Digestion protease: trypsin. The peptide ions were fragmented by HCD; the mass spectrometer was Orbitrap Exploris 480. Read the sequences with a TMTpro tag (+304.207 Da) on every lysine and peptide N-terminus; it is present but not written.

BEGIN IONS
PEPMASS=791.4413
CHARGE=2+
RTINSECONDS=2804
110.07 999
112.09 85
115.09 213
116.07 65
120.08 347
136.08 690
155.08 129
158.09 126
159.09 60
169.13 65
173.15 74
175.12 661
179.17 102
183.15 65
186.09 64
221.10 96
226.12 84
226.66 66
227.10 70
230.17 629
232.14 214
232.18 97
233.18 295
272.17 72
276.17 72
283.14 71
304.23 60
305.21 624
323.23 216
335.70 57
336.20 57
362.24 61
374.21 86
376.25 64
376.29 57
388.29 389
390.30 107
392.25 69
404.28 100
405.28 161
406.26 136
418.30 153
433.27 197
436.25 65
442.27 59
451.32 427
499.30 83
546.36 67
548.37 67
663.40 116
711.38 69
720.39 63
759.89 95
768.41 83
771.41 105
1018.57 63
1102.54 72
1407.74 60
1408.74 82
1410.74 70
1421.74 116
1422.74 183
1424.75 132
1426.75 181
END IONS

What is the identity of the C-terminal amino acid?
R = arginine.

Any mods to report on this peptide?
No, there is none to report.

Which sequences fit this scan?
  QMFGPQVLTTR, confident

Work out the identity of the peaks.
mz,ion
112.09,imm(R-NH3)
120.08,imm(F)
158.09,y1-NH3
175.12,y1
276.17,y2
305.21,whole tag
405.28,a1
433.27,b1
436.25,y8 2+
711.38,b3
768.41,b4
1018.57,y9

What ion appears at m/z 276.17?
The peak at m/z 276.17 is the ion y2, which here means the last 2 residues (TR), charge 1+.

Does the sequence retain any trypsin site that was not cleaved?
It has none.